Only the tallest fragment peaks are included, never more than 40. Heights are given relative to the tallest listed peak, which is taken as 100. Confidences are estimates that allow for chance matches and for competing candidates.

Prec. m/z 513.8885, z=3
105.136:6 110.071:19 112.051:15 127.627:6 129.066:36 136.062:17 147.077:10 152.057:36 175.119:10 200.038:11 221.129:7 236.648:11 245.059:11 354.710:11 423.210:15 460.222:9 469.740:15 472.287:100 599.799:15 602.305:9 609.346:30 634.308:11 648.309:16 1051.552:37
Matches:
#1 SSS(+79.97)M(+15.99)IDDVHPTVR, probability 60%
#2 S(+79.97)SSM(+15.99)IDDVHPTVR, probability 20%
#3 SS(+79.97)SM(+15.99)IDDVHPTVR, probability 20%
Protein's organism: Exaiptasia diaphana
Marked peaks (top candidate): 472.287 y4, 1051.552 y9, 609.346 y5, 110.071 H immonium, 599.799 y10++, 469.740 y8++, 634.308 y11-H3PO4++, 354.710 y6++, 236.648 y4++, 175.119 y1, 147.077 a2

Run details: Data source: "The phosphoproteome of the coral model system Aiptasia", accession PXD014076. Sample organism: Exaiptasia diaphana. Digested with trypsin. Multiply charged fragments may be listed at their singly charged m/z, since the data were charge-deconvoluted.